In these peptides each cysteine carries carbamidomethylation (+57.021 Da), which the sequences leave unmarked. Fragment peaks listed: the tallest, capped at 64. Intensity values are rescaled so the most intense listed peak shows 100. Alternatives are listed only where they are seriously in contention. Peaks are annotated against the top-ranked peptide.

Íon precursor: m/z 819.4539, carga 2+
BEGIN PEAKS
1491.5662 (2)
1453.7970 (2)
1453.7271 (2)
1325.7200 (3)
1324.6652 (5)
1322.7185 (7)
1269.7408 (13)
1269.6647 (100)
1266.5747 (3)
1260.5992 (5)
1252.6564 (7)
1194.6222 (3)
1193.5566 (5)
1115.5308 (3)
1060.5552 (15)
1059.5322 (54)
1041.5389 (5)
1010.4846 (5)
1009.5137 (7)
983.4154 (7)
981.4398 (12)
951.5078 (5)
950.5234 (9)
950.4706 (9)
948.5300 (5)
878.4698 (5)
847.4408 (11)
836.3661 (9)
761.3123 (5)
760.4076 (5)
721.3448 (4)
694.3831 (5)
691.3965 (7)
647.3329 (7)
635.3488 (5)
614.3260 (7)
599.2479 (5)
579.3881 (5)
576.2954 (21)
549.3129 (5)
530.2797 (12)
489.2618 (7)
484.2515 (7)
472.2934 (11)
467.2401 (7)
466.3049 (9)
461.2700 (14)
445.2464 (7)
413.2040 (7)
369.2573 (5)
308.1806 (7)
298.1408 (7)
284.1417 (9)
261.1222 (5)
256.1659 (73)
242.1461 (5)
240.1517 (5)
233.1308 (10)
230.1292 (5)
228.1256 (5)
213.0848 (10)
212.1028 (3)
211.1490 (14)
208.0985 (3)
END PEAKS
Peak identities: y_4 461.2700 | y_5 +D 576.2954 | y_6 +A 647.3329 | y_7 +L 760.4076 | y_8 +S 847.4408 | y_10 +PD 1059.5322 | y_10^2 530.2797 | y_12 +PL 1269.6647 | y_12^2 635.3488 | y_14 +AL 1453.7970 | b_3 +IAA 256.1659 | b_5 +LP 466.3049 | b_6 +L 579.3881 | y_10-H2O 1041.5389 | y_12-NH3 1252.6564 | int(LPDS) 413.2040
Rank 1: IAALPLPDSLADSLNK
Match probability: 0.99
PTMs: none
Chemical formula: C73H124N18O24
Calculated mass: 1636.9036 Da
Precursor error: -6.3 ppm
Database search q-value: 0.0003
Observed mass: 1636.893 Da
Order not shown by the fragments: I1-A2, P7-D8, S13-K16

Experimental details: Sampled organism(s): Oncorhynchus mykiss. Sample conditions: material: posterior intestinal mucosa; treatment: Yersinia ruckeri biotype 2 (A7959-11) bath exposure; time: 3 days post exposure; extract: FASP tryptic digest. Proteolytic enzyme: trypsin. For these measurements the instrument was TripleTOF 5600.